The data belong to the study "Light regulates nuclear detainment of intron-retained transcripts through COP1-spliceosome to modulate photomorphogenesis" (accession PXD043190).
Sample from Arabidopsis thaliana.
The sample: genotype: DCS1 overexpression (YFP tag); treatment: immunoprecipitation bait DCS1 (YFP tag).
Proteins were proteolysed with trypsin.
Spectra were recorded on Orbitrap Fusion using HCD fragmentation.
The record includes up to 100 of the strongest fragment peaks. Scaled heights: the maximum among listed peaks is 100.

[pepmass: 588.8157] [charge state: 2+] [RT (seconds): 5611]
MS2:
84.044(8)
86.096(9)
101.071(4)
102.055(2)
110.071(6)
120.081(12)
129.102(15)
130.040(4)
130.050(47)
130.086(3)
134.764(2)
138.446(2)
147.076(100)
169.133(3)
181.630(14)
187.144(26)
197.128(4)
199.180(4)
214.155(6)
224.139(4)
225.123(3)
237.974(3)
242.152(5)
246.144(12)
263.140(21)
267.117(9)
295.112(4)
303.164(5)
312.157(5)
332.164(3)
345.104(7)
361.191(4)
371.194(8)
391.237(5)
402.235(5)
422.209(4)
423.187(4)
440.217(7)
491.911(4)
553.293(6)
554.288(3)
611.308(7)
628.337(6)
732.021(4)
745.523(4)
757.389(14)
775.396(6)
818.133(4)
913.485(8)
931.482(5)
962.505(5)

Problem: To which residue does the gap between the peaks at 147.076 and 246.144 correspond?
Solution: The gap amounts to 99.068; the matching residue is valine (V) at residue mass 99.068.

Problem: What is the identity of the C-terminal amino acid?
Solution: Glutamine [Q].

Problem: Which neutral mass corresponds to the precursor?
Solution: Taking the proton mass 1.00728 off the m/z and then multiplying by 2 gives 1175.617 Da.

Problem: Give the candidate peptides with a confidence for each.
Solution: QLESIGFVGVQ
Estimated confidence: 99%
Also possible: nothing close

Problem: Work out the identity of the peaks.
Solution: 84.044: E-H2O immonium, 86.096: L/I immonium, 101.071: a1, 102.055: E immonium, 120.081: F immonium, 130.050: y1-NH3, 147.076: y1, 214.155: a2, 224.139: b2-H2O, 225.123: b2-NH3, 242.152: b2, 246.144: y2, 303.164: y3, 371.194: b3, 402.235: y4, 440.217: b4-H2O, 553.293: b5-H2O, 554.288: b5-NH3, 611.308: b6-NH3, 628.337: b6, 757.389: b7-H2O, 775.396: b7, 913.485: b9-H2O, 931.482: b9

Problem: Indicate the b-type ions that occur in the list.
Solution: b2, b3, b6, b7 and b9.

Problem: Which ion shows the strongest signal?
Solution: The peak at m/z 147.076 is the ion y1, which here means the last residue (Q), charge 1+.

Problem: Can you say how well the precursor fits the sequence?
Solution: Calculated m/z 588.8166 implies an error of -1.5 ppm.